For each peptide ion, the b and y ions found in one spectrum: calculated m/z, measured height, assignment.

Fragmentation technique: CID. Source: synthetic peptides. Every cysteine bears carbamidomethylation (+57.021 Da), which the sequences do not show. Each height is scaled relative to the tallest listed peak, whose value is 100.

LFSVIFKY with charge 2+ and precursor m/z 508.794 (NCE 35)
182.081/17 (y1)
261.160/40 (b2)
310.176/9 (y2)
348.192/7 (b3)
418.257/20 (b7^2)
447.260/8 (b4)
452.252/1 (y7^2)
457.245/21 (y3)
560.344/10 (b5)
570.329/31 (y4)
669.397/12 (y5)
707.413/10 (b6)
756.429/100 (y6)
835.508/34 (b7)
903.497/5 (y7)

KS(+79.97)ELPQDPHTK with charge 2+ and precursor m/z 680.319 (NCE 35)
248.160/2 (y2)
411.709/2 (y7^2)
482.272/100 (y4)
538.227/4 (b4)
597.299/4 (y5)
607.266/2 (b10^2)
616.271/6 (y10^2)
763.339/3 (b6)
822.410/31 (y7)
878.366/68 (b7)
935.495/3 (y8)
1064.537/3 (y9)
1231.535/2 (y10)

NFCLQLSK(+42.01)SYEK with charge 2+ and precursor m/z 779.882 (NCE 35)
262.119/14 (b2)
276.155/10 (y2)
392.198/1 (y6^2)
422.149/36 (b3)
439.219/30 (y3)
448.740/3 (y7^2)
512.769/2 (y8^2)
517.260/3 (b8^2)
526.251/100 (y4)
535.233/22 (b4)
560.776/5 (b9^2)
569.311/3 (y9^2)
642.308/3 (b10^2)
649.326/55 (y10^2)
663.292/27 (b5)
696.356/46 (y5)
706.829/23 (b11^2)
722.861/56 (y11^2)
783.388/2 (y6)
863.408/17 (b7)
896.472/81 (y7)
1024.531/66 (y8)
1033.514/32 (b8)
1120.546/19 (b9)
1137.615/55 (y9)
1283.609/20 (b10)
1297.646/84 (y10)
1412.651/35 (b11)